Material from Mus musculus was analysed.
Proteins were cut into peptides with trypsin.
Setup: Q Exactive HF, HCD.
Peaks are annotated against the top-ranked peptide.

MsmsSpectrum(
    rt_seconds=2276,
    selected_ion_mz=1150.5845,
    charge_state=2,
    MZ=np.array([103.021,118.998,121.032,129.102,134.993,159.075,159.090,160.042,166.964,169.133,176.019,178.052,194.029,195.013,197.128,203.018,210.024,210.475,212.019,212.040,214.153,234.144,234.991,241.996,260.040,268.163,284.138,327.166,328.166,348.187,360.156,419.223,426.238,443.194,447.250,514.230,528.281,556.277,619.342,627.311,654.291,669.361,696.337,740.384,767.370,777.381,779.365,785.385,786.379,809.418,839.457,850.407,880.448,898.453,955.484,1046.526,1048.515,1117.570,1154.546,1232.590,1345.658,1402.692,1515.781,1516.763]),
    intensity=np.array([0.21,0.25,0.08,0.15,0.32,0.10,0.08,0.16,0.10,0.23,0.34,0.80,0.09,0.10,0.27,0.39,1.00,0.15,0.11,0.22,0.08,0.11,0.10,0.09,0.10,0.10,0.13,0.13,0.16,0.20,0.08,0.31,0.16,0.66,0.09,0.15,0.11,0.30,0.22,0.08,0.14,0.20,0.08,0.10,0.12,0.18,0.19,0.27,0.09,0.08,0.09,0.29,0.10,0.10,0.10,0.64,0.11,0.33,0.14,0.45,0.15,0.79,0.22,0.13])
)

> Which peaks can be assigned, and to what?
234.144 -> y(2) +SK, 348.187 -> y(3) +N, 419.223 -> y(4) +A, 619.342 -> y(6) +SI, 779.365 -> y(7) +C[+57.0215], 850.407 -> y(8) +A, 1046.526 -> y(10) +PV, 1117.570 -> y(11) +A, 1232.590 -> y(12) +D, 1345.658 -> y(13) +L, 1402.692 -> y(14) +G, 1515.781 -> y(15) +L, 159.075 -> b(2) +SA, 327.166 -> b(4) +AP, 426.238 -> b(5) +V, 785.385 -> b(8) +MDL, 955.484 -> b(10) +LG, 129.102 -> y(1)-H2O, 654.291 -> b(7)-H2O, 767.370 -> b(8)-H2O, 880.448 -> b(9)-H2O, 268.163 -> int(APV), 328.166 -> int(PVM), 360.156 -> int(MDL), 443.194 -> int(PVMD), 556.277 -> int(PVMDL), 669.361 -> int(PVMDLL)

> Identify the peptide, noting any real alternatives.
SAAPVMDLLGLDAPVAC[+57.0215]SIANSK 0.99

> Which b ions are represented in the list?
b2, b4, b5, b8 and b10.

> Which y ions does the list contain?
y2, y3, y4, y6, y7, y8, y10, y11, y12, y13, y14 and y15.

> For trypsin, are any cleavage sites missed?
No missed sites.